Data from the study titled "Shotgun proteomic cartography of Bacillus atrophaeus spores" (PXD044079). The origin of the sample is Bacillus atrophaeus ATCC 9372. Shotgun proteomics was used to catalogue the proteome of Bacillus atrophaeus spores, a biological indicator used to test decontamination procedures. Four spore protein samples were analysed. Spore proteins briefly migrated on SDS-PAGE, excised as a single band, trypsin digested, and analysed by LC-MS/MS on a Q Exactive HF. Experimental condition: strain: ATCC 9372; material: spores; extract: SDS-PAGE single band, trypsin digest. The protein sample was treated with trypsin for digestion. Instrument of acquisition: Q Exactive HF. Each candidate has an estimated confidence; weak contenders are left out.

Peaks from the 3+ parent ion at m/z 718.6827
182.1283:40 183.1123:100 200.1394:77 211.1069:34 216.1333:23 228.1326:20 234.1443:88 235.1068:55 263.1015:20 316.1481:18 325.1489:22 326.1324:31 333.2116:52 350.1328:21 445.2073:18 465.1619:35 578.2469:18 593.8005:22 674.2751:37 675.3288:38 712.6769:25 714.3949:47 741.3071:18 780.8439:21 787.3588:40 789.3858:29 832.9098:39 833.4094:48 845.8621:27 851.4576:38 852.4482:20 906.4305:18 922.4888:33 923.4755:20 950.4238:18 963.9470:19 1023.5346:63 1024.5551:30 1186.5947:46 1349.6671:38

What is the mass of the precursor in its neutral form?
Subtract 1.00728 from the m/z and multiply the result by 3: 2153.026 Da.

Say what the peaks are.
mz,ion
234.1443,y2
333.2116,y3
714.3949,y6
851.4576,y7
922.4888,y8
1023.5346,y9
1186.5947,y10
593.8005,y10++
1349.6671,y11
675.3288,y11++
789.3858,y13++
832.9098,y14++
906.4305,y15++
963.9470,y16++
228.1326,b2
216.1333,y2-H2O
211.1069,b2-NH3
325.1489,b3-H2O
326.1324,b3-NH3
674.2751,b6-H2O
787.3588,b7-H2O
950.4238,b8-H2O
780.8439,b13-NH3++
845.8621,b14-H2O++
200.1394,a2
712.6769,parent-H2O+++
235.1068,int(FS)
263.1015,int(DF)
316.1481,int(SDI)
350.1328,int(DFS)
465.1619,int(DFSD)
833.4094,y14++ isotope

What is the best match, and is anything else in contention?
QVDFSDIYYTAHHMIVSK [0.99]

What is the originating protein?
High affinity arginine ABC transporter binding lipoprotein (BATR1942_10300, A0ABM5LZ24), residues 107 to 124.